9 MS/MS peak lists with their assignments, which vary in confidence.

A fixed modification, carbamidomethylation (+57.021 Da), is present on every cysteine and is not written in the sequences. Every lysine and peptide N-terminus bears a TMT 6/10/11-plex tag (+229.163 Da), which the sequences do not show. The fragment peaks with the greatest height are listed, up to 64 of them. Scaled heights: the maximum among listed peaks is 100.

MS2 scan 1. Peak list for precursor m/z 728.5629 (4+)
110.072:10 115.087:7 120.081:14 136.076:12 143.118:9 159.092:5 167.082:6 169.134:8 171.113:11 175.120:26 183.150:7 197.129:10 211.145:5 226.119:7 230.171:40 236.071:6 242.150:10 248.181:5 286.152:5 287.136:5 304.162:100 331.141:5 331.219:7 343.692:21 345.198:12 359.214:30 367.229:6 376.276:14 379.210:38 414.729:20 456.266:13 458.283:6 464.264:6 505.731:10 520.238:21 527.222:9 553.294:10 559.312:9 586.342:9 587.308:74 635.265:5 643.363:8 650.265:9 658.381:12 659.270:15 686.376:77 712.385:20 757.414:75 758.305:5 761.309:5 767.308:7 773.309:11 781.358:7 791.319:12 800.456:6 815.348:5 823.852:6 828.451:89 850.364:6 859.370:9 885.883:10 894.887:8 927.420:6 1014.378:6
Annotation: none
Candidate: not identified

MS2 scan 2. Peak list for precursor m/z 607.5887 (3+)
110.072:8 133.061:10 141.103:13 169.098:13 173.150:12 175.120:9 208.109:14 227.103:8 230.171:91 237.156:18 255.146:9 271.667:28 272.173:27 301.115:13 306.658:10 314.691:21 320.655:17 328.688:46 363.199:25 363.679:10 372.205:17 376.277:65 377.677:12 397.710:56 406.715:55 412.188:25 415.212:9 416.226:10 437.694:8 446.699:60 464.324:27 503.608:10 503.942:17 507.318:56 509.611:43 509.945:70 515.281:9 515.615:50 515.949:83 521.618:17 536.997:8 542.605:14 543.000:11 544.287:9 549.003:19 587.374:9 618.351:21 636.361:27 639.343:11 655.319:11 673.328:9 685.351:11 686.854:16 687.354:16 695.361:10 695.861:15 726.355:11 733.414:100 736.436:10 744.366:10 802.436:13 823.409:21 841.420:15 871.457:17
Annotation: 376.277 (y1), 507.318 (y2), 636.361 (y3), 733.414 (y4), 237.156 (b2++), 320.655 (b3++), 377.677 (b4++), 618.351 (y3-H2O), 802.436 (y5-H3PO4), 271.667 (b3-H3PO4++), 328.688 (b4-H3PO4++), 412.188 (b5-H3PO4++), 230.171 (intact tag)
Candidate: SRS[+79.9663]NS[+79.9663]S[+79.9663]PEMK (likely, 75%); else S[+79.9663]RSNS[+79.9663]S[+79.9663]PEMK (long shot, 20%)

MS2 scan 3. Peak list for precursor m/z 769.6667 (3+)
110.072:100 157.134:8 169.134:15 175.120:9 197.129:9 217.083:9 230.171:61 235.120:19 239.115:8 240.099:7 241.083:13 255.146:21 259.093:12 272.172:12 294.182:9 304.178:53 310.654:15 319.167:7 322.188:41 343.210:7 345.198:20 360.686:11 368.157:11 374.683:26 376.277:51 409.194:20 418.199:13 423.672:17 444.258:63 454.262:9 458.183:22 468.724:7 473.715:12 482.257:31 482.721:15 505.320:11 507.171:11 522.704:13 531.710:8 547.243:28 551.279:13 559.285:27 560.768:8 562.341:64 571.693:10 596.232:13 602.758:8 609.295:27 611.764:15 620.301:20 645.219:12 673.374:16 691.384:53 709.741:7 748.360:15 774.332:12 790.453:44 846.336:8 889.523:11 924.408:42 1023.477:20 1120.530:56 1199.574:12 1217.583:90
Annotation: 376.277 (y1), 505.320 (y2), 562.341 (y3), 691.384 (y4), 790.453 (y5), 889.523 (y6), 345.198 (b1), 482.257 (b2), 645.219 (b8++), 709.741 (b9++), 673.374 (y4-H2O), 551.279 (b3-H3PO4), 846.336 (b5-H3PO4), 423.672 (b5-H3PO4++), 507.171 (b6-H2O++), 531.710 (b7-H3PO4++), 571.693 (b7-H2O++), 596.232 (b8-H3PO4++), 454.262 (a2), 110.072 (imm. H), 230.171 (intact tag)
Candidate: DHS[+79.9663]S[+79.9663]QSEEEVVEGEK (very likely, 90%); else DHS[+79.9663]SQS[+79.9663]EEEVVEGEK (long shot, 10%)
Bond coverage: 9 of 14
Order not fixed by the main ion series: S3-E8

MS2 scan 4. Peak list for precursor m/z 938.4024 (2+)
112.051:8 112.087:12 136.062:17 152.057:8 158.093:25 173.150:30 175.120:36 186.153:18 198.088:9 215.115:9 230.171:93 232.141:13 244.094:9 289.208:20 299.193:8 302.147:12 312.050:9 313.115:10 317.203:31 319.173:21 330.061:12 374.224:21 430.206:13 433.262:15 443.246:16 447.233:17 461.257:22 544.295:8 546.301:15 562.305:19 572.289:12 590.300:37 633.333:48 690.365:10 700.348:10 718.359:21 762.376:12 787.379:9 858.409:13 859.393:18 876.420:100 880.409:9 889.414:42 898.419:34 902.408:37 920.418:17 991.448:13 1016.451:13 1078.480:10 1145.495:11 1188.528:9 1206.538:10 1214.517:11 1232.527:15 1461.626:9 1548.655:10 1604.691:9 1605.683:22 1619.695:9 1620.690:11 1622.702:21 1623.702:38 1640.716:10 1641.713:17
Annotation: 175.120 (y1), 232.141 (y2), 319.173 (y3), 447.233 (y4), 546.301 (y5), 633.333 (y6), 762.376 (y7), 876.420 (y8), 991.448 (y9), 317.203 (b1), 374.224 (b2), 461.257 (b3), 590.300 (b4), 718.359 (b5), 158.093 (y1-NH3), 215.115 (y2-NH3), 302.147 (y3-NH3), 430.206 (y4-NH3), 858.409 (y8-H2O), 859.393 (y8-NH3), 1188.528 (y11-H3PO4), 1461.626 (y14-H3PO4), 443.246 (b3-H2O), 572.289 (b4-H2O), 700.348 (b5-H2O), 787.379 (b6-H3PO4), 902.408 (b7-H3PO4), 1016.451 (b8-H3PO4), 1145.495 (b9-H3PO4), 1232.527 (b10-H3PO4), 289.208 (a1), 433.262 (a3), 562.305 (a4), 690.365 (a5), 889.414 (precursor-H3PO4++), 244.094 (int. NE), 112.087 (imm. R-NH3), 230.171 (intact tag)
Candidate: SGSEQS[+79.9663]DNESVQSGR (very likely, 95%)
Bond coverage: 14 of 14
Order not fixed by the main ion series: none

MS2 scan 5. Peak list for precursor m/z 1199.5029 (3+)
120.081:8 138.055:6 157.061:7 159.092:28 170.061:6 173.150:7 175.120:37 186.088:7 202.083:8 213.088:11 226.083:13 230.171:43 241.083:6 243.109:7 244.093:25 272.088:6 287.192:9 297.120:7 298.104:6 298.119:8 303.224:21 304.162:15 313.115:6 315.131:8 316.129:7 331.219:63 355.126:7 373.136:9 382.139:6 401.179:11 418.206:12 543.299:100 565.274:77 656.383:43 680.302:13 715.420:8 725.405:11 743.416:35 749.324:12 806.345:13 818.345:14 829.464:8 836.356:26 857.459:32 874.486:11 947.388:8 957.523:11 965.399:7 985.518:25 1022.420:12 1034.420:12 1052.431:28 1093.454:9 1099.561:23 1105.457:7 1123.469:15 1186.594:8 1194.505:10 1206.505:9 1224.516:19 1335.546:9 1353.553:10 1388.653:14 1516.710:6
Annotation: 175.120 (y1), 304.162 (y2), 418.206 (y3), 565.274 (y4), 680.302 (y5), 331.219 (b1), 543.299 (b3), 656.383 (b4), 743.416 (b5), 857.459 (b6), 985.518 (b7), 1099.561 (b8), 1186.594 (b9), 1388.653 (b11), 1516.710 (b12), 401.179 (y3-NH3), 749.324 (y6-H3PO4), 836.356 (y7-H3PO4), 965.399 (y8-H3PO4), 1052.431 (y9-H3PO4), 1123.469 (y10-H3PO4), 1224.516 (y11-H3PO4), 1353.553 (y12-H3PO4), 725.405 (b5-H2O), 303.224 (a1), 715.420 (a5), 829.464 (a6), 957.523 (a7), 186.088 (int. AN), 202.083 (int. SN), 213.088 (int. PD), 243.109 (int. NQ), 244.093 (int. DQ), 298.119 (int. EW-H2O), 315.131 (int. DQA), 316.129 (int. EW), 355.126 (int. NEE-H2O), 373.136 (int. NEE), 120.081 (imm. F), 159.092 (imm. W), 230.171 (intact tag)
Candidate: TPDLSNQNSSDQANEEWETASESS[+79.9663]DFNER (very likely, 90%); else TPDLSNQNSSDQANEEWETASES[+79.9663]SDFNER (long shot, 10%)
Bond coverage: 15 of 28
Order not fixed by the main ion series: P2-D3, S10-D11, A13-S24

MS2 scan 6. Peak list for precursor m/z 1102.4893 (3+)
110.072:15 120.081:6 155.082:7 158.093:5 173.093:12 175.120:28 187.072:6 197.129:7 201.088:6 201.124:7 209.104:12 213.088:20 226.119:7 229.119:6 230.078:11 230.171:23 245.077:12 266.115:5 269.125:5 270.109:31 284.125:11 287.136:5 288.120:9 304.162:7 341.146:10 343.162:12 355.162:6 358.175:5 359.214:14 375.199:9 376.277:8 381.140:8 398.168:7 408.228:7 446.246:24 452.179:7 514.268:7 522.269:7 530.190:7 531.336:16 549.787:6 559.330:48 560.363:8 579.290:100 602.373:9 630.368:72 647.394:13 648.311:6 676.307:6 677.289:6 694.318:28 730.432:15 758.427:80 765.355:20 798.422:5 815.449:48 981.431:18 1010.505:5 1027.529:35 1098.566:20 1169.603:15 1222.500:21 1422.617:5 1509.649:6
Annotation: none
Candidate: no confident match

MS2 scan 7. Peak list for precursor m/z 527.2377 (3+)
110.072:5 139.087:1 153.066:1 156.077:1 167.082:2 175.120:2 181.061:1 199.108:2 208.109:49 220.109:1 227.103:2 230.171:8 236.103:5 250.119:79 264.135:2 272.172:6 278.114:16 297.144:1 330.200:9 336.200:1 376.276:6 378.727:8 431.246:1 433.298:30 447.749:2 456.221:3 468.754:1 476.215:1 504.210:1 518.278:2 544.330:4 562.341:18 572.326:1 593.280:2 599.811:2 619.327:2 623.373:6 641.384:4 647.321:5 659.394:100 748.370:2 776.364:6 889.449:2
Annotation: none
Candidate: no reliable match

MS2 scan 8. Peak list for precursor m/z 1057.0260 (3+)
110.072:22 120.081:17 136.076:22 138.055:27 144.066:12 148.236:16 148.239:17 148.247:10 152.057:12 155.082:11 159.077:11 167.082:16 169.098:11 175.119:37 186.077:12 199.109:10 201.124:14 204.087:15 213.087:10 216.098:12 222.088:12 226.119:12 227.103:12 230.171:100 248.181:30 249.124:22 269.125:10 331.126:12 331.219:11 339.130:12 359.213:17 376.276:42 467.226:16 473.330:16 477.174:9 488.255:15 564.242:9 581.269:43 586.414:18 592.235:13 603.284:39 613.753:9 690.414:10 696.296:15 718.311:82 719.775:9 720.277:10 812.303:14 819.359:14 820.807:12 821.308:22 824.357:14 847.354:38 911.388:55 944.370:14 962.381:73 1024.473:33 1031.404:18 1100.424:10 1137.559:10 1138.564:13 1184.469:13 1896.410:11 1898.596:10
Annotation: 175.119 (y1), 467.226 (y3), 581.269 (y4), 696.296 (y5), 824.357 (y6), 911.388 (y7), 1024.473 (y8), 1137.559 (y9), 359.213 (b1), 488.255 (b2), 603.284 (b3), 718.311 (b4), 847.354 (b5), 962.381 (b6), 564.242 (y4-NH3), 944.370 (b6-H2O), 1031.404 (b7-H3PO4), 331.219 (a1), 819.359 (a5), 201.124 (int. LS), 216.098 (int. SQ), 331.126 (int. SQD), 136.076 (imm. Y), 230.171 (intact tag), 1138.564 (y9 isotope)
Candidate: EEDDEDS[+79.9663]S[+79.9663]TAS[+79.9663]DS[+79.9663]DLLSQDNYER (long shot, 35%); else EEDDEDS[+79.9663]ST[+79.9663]AS[+79.9663]DS[+79.9663]DLLSQDNYER (long shot, 20%); else EEDDEDSS[+79.9663]T[+79.9663]AS[+79.9663]DS[+79.9663]DLLSQDNYER (long shot, 20%); else EEDDEDS[+79.9663]S[+79.9663]T[+79.9663]ASDS[+79.9663]DLLSQDNYER (long shot, 15%)

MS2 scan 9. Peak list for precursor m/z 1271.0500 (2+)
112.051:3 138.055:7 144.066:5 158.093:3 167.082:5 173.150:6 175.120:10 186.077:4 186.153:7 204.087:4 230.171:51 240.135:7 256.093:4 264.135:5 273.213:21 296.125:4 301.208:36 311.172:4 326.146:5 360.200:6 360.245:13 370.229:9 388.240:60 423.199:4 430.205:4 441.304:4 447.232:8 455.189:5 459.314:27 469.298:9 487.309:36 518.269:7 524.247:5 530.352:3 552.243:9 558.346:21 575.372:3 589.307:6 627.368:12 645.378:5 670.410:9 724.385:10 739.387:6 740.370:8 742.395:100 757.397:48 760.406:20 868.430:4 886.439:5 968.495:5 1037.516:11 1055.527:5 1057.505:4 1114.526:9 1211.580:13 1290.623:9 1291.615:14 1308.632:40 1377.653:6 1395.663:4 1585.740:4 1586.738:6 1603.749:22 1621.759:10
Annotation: 175.120 (y1), 360.200 (y3), 447.232 (y4), 518.269 (y5), 589.307 (y6), 757.397 (y8), 886.439 (y9), 1057.505 (y11), 1114.526 (y12), 1211.580 (y13), 1308.632 (y14), 301.208 (b1), 388.240 (b2), 487.309 (b3), 558.346 (b4), 158.093 (y1-NH3), 430.205 (y4-NH3), 739.387 (y8-H2O), 740.370 (y8-NH3), 868.430 (y9-H2O), 1290.623 (y14-H2O), 1291.615 (y14-NH3), 1377.653 (y15-H3PO4), 1603.749 (y17-H3PO4), 370.229 (b2-H2O), 469.298 (b3-H2O), 627.368 (b5-H3PO4), 742.395 (b6-H3PO4), 968.495 (b8-H3PO4), 273.213 (a1), 360.245 (a2), 459.314 (a3), 530.352 (a4), 240.135 (int. PAA), 311.172 (int. PAAA), 326.146 (int. PGGN), 423.199 (int. PPGGN), 455.189 (int. PGGNE), 552.243 (int. PPGGNE), 230.171 (intact tag)
Candidate: ASVAS[+79.9663]DPES[+79.9663]PPGGNEPAAASGQR (near certain, 99%)
Bond coverage: 15 of 22
Order not fixed by the main ion series: S5-S9, G13-N14, P16-A17, G21-Q22

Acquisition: Sampled organism(s): Mus musculus.